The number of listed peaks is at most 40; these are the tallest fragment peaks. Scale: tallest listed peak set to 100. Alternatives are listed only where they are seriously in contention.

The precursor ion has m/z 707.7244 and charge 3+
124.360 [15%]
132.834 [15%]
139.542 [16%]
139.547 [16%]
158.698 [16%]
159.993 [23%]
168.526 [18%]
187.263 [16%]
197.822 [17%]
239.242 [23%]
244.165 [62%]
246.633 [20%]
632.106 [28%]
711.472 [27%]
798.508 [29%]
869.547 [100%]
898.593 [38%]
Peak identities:
244.165 y2
711.472 y6
798.508 y7
869.547 y8
Proposed peptide: ENFLISSAGYAVASLLLQPK [low]

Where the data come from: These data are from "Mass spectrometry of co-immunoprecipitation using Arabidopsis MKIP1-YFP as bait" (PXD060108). The sample was taken from Arabidopsis thaliana. Sample conditions: strain: Col-0; extract: anti-YFP co-immunoprecipitate. The proteins underwent trypsin digestion. Analysis was carried out on Q Exactive. These are deconvoluted peaks, so an ion of higher charge, the precursor included, can appear at its 1+ m/z.